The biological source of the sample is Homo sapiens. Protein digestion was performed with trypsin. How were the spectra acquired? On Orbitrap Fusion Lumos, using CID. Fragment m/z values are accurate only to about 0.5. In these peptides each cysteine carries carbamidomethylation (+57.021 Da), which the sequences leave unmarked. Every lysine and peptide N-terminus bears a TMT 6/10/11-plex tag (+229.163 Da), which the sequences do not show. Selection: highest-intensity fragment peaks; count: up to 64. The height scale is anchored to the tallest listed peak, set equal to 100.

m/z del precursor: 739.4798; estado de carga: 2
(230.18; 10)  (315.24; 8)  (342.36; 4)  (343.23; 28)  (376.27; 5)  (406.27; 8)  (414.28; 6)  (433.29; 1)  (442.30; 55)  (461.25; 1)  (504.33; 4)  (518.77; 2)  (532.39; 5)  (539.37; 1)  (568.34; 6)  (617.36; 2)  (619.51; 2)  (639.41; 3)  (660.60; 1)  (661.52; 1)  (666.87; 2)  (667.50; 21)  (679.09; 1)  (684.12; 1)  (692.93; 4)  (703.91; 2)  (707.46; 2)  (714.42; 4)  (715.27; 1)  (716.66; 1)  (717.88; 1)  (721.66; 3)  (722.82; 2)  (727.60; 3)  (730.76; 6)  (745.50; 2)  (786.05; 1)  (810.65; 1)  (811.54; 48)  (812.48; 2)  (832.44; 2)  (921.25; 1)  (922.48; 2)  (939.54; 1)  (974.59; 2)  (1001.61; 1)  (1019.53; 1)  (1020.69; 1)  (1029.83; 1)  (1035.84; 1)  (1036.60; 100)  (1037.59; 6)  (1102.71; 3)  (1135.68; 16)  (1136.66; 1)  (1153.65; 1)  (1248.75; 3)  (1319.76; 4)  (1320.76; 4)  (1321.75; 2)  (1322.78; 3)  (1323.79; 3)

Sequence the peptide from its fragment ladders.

The precursor at m/z 739.4798 with charge 2+ has a neutral mass of 1476.945 Da.

Start at 19.018 (water plus a proton) and follow the y series from the C-terminus:
y1 376.27: +357.25 = K(+229.16)
y2 504.33: +128.06 = Q
y3 617.36: +113.03 = L/I
y4 714.42: +97.06 = P
y5 811.54: +97.12 = P
y7 1036.60: +225.06 = a gap, perhaps P + Q
y8 1135.68: +99.08 = V
What remains between the final y ion and the whole peptide (MH+)? 342.27 = L/I with the terminal +229.16

The b-ion series, read from the N-terminus, with a start of 1.007 (one proton):
b1 343.23: +342.22 = L/I with the terminal +229.16
b2 442.30: +99.07 = V
b4 667.50: +225.20 = a gap, perhaps P + Q
b? 974.59: +307.09 = a gap, perhaps C(+57.02) + F, or C(+57.02) + M(+15.99)
b? 1102.71: +128.12 = Q
Remainder from the last b ion to MH+ minus water: 357.23 = K(+229.16)

These steps get as far as LV{225.20}PPLQK, leaving the gaps open. L = Leu or Ile.

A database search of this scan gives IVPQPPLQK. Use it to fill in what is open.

PQ accounts for the 225.20 gap (calc. 225.111).
Total: 1476.943 Da calculated, 1476.945 Da from the precursor.

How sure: 99%
Peak identities:
315.24: a1
343.23: b1
376.27: y1
406.27: y5++
414.28: a2
442.30: b2
504.33: y2
518.77: y7++
568.34: y8++
617.36: y3
639.41: a4
667.50: b4
714.42: y4
715.27: y4 M+1
811.54: y5
812.48: y5 M+1
974.59: b7
1036.60: y7
1037.59: y7 M+1
1102.71: b8
1135.68: y8
1136.66: y8 M+1